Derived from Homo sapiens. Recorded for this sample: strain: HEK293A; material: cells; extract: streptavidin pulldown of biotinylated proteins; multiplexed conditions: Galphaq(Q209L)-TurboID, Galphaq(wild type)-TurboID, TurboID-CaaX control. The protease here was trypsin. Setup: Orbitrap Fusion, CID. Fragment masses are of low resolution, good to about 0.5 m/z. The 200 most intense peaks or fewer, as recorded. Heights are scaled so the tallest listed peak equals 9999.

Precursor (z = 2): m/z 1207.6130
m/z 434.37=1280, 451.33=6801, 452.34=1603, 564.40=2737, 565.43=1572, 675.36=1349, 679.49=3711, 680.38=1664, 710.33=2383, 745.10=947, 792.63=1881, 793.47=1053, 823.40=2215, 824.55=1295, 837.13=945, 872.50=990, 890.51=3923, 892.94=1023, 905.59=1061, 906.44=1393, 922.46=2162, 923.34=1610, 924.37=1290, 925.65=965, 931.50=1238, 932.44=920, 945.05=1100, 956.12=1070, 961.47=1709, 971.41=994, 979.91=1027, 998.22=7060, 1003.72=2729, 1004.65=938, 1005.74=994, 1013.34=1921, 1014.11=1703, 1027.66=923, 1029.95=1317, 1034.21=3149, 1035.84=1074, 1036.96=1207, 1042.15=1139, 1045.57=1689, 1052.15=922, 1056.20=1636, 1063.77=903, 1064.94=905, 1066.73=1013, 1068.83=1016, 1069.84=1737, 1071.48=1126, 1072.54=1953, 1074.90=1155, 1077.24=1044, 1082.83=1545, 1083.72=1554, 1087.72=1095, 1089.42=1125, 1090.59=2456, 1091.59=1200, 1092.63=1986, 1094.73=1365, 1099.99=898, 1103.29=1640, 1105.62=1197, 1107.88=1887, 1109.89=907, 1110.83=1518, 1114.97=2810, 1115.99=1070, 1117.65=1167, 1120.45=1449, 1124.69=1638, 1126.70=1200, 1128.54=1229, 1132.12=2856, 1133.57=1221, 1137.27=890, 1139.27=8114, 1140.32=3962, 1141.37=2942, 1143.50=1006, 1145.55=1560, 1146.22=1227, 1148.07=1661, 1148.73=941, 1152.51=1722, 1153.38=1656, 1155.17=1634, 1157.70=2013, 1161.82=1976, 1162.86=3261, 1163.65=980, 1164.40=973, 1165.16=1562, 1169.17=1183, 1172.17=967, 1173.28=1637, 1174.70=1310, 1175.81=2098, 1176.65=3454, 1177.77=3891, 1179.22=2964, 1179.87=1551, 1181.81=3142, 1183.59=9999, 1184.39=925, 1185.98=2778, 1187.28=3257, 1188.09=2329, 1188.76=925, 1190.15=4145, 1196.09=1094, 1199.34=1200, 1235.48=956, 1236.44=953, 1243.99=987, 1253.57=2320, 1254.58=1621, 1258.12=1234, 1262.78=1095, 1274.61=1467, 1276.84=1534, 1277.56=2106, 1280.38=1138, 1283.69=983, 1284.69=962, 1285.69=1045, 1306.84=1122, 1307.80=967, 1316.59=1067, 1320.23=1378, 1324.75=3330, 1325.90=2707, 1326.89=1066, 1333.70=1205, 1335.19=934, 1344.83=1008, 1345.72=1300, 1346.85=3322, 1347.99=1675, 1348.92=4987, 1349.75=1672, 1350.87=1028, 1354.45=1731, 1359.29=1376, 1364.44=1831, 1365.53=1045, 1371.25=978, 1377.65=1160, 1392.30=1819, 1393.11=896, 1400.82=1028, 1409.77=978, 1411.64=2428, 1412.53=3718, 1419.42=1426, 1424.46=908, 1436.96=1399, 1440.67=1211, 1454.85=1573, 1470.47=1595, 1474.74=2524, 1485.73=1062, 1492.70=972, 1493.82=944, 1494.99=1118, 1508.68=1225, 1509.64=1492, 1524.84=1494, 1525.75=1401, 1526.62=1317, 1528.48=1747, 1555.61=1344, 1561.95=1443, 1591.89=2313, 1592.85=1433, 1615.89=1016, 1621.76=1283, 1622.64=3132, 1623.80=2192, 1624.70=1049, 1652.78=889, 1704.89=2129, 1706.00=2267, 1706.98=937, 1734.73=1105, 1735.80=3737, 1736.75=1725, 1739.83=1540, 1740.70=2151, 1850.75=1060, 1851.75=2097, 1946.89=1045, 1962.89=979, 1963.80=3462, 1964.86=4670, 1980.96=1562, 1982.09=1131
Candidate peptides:
1) [TMTpro]-ELQSQISDTSVVLSMDN[Deamidated]SR - low, 50%
Neutral mass: 2413.211 Da
Fragment matches: 710.33 (y6) | 823.40 (y7) | 922.46 (y8) | 1324.75 (y12) | 1411.64 (y13) | 1524.84 (y14) | 1652.78 (y15) | 1739.83 (y16) | 1980.96 (y18) | 434.37 (b1) | 675.36 (b3) | 890.51 (b5) | 1003.72 (b6) | 1090.59 (b7) | 1492.70 (b11) | 1591.89 (b12) | 1704.89 (b13) | 872.50 (b5-H2O) | 1072.54 (b7-H2O) | 1474.74 (b11-H2O) | 824.55 (y7 13C) | 923.34 (y8 13C) | 1004.65 (b6 13C) | 1091.59 (b7 13C) | 1325.90 (y12 13C) | 1493.82 (b11 13C) | 1525.75 (y14 13C) | 1592.85 (b12 13C) | 1706.00 (b13 13C) | 1982.09 (y18 13C)